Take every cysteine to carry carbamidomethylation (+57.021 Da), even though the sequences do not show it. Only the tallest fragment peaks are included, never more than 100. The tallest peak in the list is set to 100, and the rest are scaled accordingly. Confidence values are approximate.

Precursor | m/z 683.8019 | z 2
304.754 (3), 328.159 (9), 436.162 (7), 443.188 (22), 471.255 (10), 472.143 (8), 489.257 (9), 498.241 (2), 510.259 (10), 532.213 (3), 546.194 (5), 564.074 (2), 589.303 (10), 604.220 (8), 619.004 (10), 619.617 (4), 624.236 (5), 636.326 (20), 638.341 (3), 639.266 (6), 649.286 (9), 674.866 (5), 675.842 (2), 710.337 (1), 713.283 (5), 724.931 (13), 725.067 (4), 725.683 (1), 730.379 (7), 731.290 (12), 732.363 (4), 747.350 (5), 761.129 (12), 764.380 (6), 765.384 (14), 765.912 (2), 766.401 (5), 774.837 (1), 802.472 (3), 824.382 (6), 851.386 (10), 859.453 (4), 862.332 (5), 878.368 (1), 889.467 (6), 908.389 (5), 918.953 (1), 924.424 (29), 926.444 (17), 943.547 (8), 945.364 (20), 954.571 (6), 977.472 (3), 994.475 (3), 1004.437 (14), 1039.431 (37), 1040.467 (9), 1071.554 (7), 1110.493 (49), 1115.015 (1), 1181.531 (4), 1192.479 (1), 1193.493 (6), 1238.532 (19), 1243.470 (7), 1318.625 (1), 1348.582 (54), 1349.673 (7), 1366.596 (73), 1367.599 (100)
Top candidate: AGGAADCQFWQR
Estimated confidence: near certain, 99%
Calculated mass: 1365.5884 Da
Precursor mass error: +0.6 ppm
Matched intensity: 52%
Bonds covered: 9 of 11
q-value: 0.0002
Species: Phytophthora nicotianae
Precursor neutral mass: 1365.589 Da
Peptide ends: one end was not made by the enzyme
Peak assignments: 328.159 -> b5, 436.162 -> internal-CQF, 443.188 -> b6, 489.257 -> y3, 636.326 -> y4, 639.266 -> y11-H2O++, 731.290 -> b8, 747.350 -> y5-NH3, 764.380 -> y5, 924.424 -> y6, 1039.431 -> y7, 1110.493 -> y8, 1181.531 -> y9, 1192.479 -> b11, 1238.532 -> y10, 1366.596 -> parent, 1367.599 -> parent iso1

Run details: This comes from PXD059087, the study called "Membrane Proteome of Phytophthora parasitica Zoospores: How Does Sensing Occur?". Sample species: Phytophthora nicotianae. Recorded for this sample: material: zoospore flagella membrane fraction; time: zoospore stage; medium: V8 liquid medium, then 2% water agar for 7 days, zoospores released in water; extract: membrane-enriched (Mem-PER), SDS-PAGE gel band in-gel tryptic digest. Enzyme used for proteolysis: trypsin. Analysis was carried out on timsTOF Pro.